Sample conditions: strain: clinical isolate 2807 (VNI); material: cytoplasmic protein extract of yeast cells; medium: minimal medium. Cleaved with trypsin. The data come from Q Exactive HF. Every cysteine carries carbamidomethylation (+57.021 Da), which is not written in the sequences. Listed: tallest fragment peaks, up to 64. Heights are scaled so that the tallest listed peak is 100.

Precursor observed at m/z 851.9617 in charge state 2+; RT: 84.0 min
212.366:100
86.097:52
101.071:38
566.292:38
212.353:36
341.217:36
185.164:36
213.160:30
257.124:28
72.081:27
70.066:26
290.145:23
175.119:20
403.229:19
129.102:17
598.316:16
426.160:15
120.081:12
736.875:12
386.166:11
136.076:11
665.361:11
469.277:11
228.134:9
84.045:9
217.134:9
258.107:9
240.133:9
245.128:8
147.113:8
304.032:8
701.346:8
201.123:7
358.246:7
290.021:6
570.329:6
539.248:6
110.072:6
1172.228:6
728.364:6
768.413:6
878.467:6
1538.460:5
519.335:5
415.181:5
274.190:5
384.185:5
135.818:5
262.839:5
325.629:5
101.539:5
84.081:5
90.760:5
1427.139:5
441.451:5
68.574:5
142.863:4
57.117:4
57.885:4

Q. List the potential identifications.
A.
1) LVQQEGLGGGVVYLDR (prob. 99%)

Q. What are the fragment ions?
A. 175.119 -> y1; 290.145 -> y2; 403.229 -> y3; 566.292 -> y4; 665.361 -> y5; 878.467 -> y8; 213.160 -> b2; 341.217 -> b3; 469.277 -> b4; 598.316 -> b5; 736.875 -> y14-H2O^2; 185.164 -> a2; 228.134 -> int VQ; 257.124 -> int QQ; 258.107 -> int QE; 386.166 -> int QQE; 72.081 -> imm(V); 84.045 -> imm(E-H2O); 86.097 -> imm(L/I); 101.071 -> imm(Q); 136.076 -> imm(Y)

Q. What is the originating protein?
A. Lactamase (CNAG_03232, J9VQE1), residues 306 to 321.